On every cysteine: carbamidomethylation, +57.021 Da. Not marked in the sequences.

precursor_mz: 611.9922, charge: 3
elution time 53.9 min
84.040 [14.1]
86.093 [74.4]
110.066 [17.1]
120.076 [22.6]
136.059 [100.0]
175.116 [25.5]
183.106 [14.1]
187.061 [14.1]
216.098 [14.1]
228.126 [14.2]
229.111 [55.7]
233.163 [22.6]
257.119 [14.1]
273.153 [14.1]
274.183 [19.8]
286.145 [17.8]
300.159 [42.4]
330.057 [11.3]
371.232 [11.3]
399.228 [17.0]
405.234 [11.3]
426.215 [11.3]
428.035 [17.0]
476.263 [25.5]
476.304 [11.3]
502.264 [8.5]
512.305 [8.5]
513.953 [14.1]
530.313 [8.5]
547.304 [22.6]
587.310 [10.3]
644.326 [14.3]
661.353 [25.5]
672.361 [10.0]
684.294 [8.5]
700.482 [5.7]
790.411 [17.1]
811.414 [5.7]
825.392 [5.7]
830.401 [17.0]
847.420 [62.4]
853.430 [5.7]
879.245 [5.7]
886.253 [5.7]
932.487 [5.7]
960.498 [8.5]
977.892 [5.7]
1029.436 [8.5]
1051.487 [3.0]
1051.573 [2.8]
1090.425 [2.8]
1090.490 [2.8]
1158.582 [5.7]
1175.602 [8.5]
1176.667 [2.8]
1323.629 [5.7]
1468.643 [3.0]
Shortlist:
1. LDAVIFTGGIGENAAMVR (0.99)
Molecular formula: C80H132N22O25S
Error: +5.1 ppm
Bond coverage: 14 of 17
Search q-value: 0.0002
Observed mass: 1832.955 Da
Stretches of unproven order: L1-D2, T7-G9
Fragment ions: 86.093 = a1; 175.116 = y1; 216.098 = internal TGG; 229.111 = b2; 274.183 = y2; 286.145 = internal DAV; 300.159 = b3; 371.232 = a4; 399.228 = b4; 405.234 = y3; 476.263 = y4; 512.305 = b5; 547.304 = y5; 644.326 = y6-17; 661.353 = y6; 790.411 = y7; 830.401 = y8-17; 847.420 = y8; 960.498 = y9; 1158.582 = y12-17; 1175.602 = y12

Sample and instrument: For digestion, trypsin was used.